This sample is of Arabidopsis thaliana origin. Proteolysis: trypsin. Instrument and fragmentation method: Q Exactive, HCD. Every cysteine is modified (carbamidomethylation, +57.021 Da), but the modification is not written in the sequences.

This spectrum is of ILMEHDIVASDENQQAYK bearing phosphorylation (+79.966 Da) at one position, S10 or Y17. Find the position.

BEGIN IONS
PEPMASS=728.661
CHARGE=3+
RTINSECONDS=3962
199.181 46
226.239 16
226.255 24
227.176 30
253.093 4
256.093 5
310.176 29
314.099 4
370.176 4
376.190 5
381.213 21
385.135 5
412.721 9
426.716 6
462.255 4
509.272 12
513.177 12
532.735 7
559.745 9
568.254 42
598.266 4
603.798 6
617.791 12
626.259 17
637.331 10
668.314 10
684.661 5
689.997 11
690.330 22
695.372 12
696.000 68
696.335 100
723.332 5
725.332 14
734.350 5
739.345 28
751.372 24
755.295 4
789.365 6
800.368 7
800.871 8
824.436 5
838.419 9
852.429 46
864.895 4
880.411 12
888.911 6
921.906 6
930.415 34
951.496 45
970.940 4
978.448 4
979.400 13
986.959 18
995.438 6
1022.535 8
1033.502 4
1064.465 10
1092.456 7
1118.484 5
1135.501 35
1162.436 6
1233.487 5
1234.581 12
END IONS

S10 bears the modification, and the peptide is ILMEHDIVAS[Phospho]DENQQAYK. On the basis of y2+ at 310.176, y3+ at 381.213 and y6+ at 751.372, the site that fits is S10, not Y17.

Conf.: secure
Fragment annotation: [(199.18, "a2+"), (227.18, "b2+"), (253.09, "int(HD)"), (310.18, "y2+"), (370.18, "b6++"), (376.19, "y6++"), (381.21, "y3+"), (426.72, "b7++"), (509.27, "y4+"), (513.18, "int(MEHD)"), (532.74, "y9-H3PO4++"), (568.25, "y10-H3PO4++"), (603.80, "b11-H3PO4++"), (617.79, "y11-H3PO4++"), (637.33, "y5+"), (668.31, "b12-H3PO4++"), (696.00, "parent-H3PO4+++"), (696.34, "parent-H3PO4+++ iso1"), (725.33, "b13-H3PO4++"), (734.35, "y6-NH3+"), (739.35, "b6+"), (751.37, "y6+"), (789.37, "b14-H3PO4++"), (800.37, "y14-H3PO4++"), (800.87, "y14-H3PO4++ iso1"), (824.44, "a7+"), (852.43, "b7+"), (864.90, "y15-H3PO4++"), (880.41, "y7+"), (888.91, "b16-H3PO4++"), (930.42, "y16-H3PO4++"), (951.50, "b8+"), (979.40, "y16++"), (986.96, "y17-H3PO4++"), (995.44, "y8+"), (1022.54, "b9+"), (1064.47, "y9-H3PO4+"), (1135.50, "y10-H3PO4+"), (1162.44, "y9+"), (1233.49, "y10+"), (1234.58, "y11-H3PO4+")]